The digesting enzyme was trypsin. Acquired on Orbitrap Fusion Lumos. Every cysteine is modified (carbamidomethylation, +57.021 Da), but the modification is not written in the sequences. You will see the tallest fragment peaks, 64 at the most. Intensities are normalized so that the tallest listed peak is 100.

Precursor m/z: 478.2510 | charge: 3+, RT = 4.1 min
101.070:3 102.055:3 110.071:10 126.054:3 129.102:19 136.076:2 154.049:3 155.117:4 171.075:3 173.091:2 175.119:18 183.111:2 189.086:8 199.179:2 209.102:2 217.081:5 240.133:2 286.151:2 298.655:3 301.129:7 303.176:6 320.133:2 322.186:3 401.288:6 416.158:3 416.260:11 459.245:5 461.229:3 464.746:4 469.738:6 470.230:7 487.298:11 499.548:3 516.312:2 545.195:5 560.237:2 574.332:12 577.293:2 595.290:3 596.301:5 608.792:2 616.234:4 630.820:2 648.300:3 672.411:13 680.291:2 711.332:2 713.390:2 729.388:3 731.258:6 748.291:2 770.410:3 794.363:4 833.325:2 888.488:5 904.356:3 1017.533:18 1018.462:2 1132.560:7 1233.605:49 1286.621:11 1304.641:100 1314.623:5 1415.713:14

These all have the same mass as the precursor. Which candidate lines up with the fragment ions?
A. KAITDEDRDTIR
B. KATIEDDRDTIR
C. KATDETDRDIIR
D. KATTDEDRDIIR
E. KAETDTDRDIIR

Option C. Looking at matched b and y ions, we get 3 for A, 4 for B, 9 for C, 7 for D and 7 for E.

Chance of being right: 99%
Peaks accounted for: 102.055 immonium E; 173.091 int. AT; 175.119 y1; 183.111 b2-NH3; 189.086 int. TD-CO; 217.081 int. TD; 401.288 y3; 516.312 y4; 608.792 y10-NH3++; 672.411 y5; 770.410 y6-NH3; 888.488 y7; 1017.533 y8; 1132.560 y9; 1233.605 y10; 1286.621 y11-H2O; 1304.641 y11